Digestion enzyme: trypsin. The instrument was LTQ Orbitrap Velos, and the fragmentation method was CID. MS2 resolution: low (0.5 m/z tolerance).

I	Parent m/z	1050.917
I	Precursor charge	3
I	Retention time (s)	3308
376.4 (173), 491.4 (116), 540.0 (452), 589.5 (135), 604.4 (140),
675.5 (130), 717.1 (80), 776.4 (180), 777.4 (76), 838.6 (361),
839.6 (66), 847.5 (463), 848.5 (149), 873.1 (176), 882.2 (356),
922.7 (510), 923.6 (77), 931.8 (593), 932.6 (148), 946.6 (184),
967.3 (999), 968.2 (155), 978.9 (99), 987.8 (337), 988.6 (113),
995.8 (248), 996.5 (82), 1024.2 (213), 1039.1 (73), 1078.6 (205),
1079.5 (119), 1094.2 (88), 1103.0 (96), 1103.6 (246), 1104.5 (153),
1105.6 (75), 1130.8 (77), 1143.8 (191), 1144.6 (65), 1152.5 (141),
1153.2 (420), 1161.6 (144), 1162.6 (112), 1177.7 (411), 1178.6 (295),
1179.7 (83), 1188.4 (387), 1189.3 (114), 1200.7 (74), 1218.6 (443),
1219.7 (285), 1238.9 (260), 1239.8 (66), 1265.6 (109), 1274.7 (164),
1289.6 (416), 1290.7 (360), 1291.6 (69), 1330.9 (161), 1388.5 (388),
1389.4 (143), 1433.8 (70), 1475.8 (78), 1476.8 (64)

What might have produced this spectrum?
  (+229.16)-TK(+229.16)FQDVPSAGGESVAGGGTVATALDK(+229.16): very strong

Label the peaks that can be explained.
y1 = 376.4, y2 = 491.4, b5 2+ = 540.0, b6 2+ = 589.5, y3 = 604.4, y4 = 675.5, b9 2+ = 717.1, y5 = 776.4, y5 isotope = 777.4, b12 2+ = 838.6, y6 = 847.5, y6 isotope = 848.5, b13-H2O 2+ = 873.1, b13 2+ = 882.2, b14 2+ = 931.8, y7 = 946.6, b15 2+ = 967.3, y20-NH3 2+ or y20-H2O 2+ = 978.9, y20 2+ = 987.8, b16 2+ = 995.8, b17 2+ = 1024.2, b5 = 1078.6, b5 isotope = 1079.5, b19-H2O 2+ = 1094.2, b19 2+ = 1103.0, b20-H2O 2+ = 1143.8, b20 2+ = 1152.5, y10 = 1161.6, y10 isotope = 1162.6, b6 = 1177.7, b6 isotope = 1178.6, b21 2+ = 1188.4, y11-H2O = 1200.7, y11 = 1218.6, y11 isotope = 1219.7, b22 2+ = 1238.9, b23-NH3 2+ or b23-H2O 2+ = 1265.6, b7 = 1274.7, y12 = 1289.6, y12 isotope = 1290.7, b24 2+ = 1330.9, b25 2+ = 1388.5, y14 = 1475.8, y14 isotope = 1476.8

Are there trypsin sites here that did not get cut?
1, after K2.

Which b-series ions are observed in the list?
b5, b6, b7, b9, b12, b13, b14, b15, b16, b17, b19, b20, b21, b22, b24 and b25.